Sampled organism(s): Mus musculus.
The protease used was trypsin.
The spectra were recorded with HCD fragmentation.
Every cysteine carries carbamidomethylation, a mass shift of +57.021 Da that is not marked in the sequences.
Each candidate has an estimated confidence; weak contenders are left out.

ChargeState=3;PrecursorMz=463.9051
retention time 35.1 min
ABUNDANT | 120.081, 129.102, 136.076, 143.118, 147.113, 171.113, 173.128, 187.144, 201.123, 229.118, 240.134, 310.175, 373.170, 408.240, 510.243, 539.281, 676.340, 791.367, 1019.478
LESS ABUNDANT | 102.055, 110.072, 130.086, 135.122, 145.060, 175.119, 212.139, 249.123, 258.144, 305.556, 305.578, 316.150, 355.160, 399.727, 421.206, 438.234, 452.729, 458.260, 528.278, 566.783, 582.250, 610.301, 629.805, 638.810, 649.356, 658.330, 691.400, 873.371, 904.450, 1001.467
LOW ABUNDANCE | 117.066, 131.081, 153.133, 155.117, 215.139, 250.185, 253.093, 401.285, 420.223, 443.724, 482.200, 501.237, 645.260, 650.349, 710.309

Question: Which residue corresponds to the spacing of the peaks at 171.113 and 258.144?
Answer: Spacing 87.031 -> serine (S), residue mass 87.032.

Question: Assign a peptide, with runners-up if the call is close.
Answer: LGSIDIDHTQYK
P(correct): 99%

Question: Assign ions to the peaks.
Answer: 147.113 is y1, 310.175 is y2, 438.234 is y3, 539.281 is y4, 676.340 is y5, 791.367 is y6, 904.450 is y7, 452.729 is y7++, 1019.478 is y8, 510.243 is y8++, 566.783 is y9++, 610.301 is y10++, 638.810 is y11++, 171.113 is b2, 258.144 is b3, 129.102 is y1-H2O, 130.086 is y1-NH3, 420.223 is y3-H2O, 421.206 is y3-NH3, 658.330 is y5-H2O, 443.724 is y7-H2O++, 1001.467 is y8-H2O, 501.237 is y8-H2O++, 629.805 is y11-H2O++, 240.134 is b3-H2O, 143.118 is a2, 117.066 is internal GS-CO, 145.060 is internal GS, 173.128 is internal SI-CO, 201.123 is internal SI, 229.118 is internal ID, 253.093 is internal DH, 316.150 is internal SID, 373.170 is internal GSID, 482.200 is internal DHTQ, 110.072 is immonium H, 136.076 is immonium Y

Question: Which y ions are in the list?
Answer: y1, y2, y3, y4, y5, y6, y7, y8, y9, y10 and y11.

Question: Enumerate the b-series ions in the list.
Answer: b2 and b3.

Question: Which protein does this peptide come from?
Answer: Myosin-2 (Myh2, G3UW82), residues 753 to 764; it is shared, with other genes numbering 3.

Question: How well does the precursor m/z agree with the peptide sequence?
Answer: Theoretical m/z = 463.9051, thus error = -0.1 ppm.